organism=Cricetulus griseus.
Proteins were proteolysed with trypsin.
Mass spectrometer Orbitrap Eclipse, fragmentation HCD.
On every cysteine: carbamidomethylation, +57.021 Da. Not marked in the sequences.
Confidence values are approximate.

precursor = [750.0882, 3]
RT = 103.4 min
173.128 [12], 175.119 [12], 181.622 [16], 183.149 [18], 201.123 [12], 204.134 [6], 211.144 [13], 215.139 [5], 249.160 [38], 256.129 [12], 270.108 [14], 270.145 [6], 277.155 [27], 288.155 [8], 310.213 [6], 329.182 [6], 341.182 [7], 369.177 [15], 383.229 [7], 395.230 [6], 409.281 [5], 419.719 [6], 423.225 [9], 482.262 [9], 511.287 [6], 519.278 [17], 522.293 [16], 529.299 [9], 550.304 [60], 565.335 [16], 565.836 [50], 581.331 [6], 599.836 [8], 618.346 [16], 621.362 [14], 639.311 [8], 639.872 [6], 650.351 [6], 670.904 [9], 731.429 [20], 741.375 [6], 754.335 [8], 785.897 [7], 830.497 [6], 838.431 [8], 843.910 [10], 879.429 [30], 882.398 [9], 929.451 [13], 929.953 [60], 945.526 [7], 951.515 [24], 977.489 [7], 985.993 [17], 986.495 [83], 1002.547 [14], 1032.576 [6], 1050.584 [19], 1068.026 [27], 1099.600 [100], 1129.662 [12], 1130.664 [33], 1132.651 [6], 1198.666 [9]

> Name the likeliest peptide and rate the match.
  SLSLQPDPIVVPGDVIVSVEGK 99%

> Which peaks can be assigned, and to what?
a2+ at 173.128 | b2+ at 201.123 | y2+ at 204.134 | int(PGD) at 270.108 | b3-H2O+ at 270.145 | b3+ at 288.155 | int(PIV) at 310.213 | int(SLQ) at 329.182 | int(VPGD) at 369.177 | b4-H2O+ at 383.229 | int(PIVV) at 409.281 | int(PDPI) at 423.225 | int(PGDVI) at 482.262 | b5-H2O+ at 511.287 | y5+ at 519.278 | int(PDPIV) at 522.293 | b5+ at 529.299 | y11++ at 550.304 | int(PGDVIV) at 581.331 | y12++ at 599.836 | y6+ at 618.346 | int(PDPIVV) at 621.362 | y7+ at 731.429 | b7+ at 741.375 | y8+ at 830.497 | b8+ at 838.431 | y9+ at 945.526 | b9+ at 951.515 | y10+ at 1002.547 | b10-H2O+ at 1032.576 | b10+ at 1050.584 | y11+ at 1099.600 | y12+ at 1198.666

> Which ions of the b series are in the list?
b2, b3, b5, b7, b8, b9 and b10.

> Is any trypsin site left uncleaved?
No missed cleavages.